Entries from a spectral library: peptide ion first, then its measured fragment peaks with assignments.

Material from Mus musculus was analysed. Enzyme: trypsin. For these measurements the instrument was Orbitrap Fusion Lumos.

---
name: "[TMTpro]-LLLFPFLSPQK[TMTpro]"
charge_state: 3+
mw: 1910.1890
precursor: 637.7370
mzs: [120.081, 136.076, 157.097, 175.119, 201.123, 212.103, 214.119, 217.133, 226.118, 230.170, 245.128, 281.188, 281.680, 305.214, 325.187, 352.219, 358.212, 382.235, 388.289, 390.304, 418.299, 420.241, 427.234, 445.244, 450.317, 451.320, 491.279, 496.251, 503.388, 519.308, 531.383, 550.388, 562.352, 579.378, 604.363, 609.336, 616.472, 620.357, 643.465, 644.467, 645.426, 659.404, 675.431, 676.431, 696.368, 703.431, 750.468, 763.463, 763.540, 790.532, 791.535, 811.394, 817.474, 828.534, 847.546, 859.463, 876.547, 888.511, 917.489, 924.478, 935.500, 1007.660, 1023.546, 1035.655]
intensities: [266, 47, 33, 48, 45, 41, 50, 204, 46, 130, 162, 37, 35, 134, 34, 56, 45, 32, 66, 77, 317, 64, 30, 33, 32, 614, 116, 51, 27, 89, 455, 48, 113, 194, 399, 27, 51, 39, 54, 863, 62, 71, 49, 803, 154, 215, 36, 207, 124, 57, 999, 185, 141, 36, 30, 41, 28, 173, 76, 239, 59, 45, 66, 150]
ion: ["immonium F", null, null, null, "int(LS)", null, null, "int(FP-28)", "int(PQ)", null, "int(FP)", null, "y2-17^2", "whole tag", null, null, "int(LFP)", "y4^2", null, "a1", "b1", null, null, "int(PFLS)", null, "y1", null, null, "a2", null, "b2", null, "y2-17", "y2", null, null, "a3", null, null, "b3", null, "y3-17", null, "y3", null, null, null, "y4", "a4", null, "b4", null, null, null, null, null, "y5", null, null, null, null, "a6", null, "b6"]
Certainty: 99%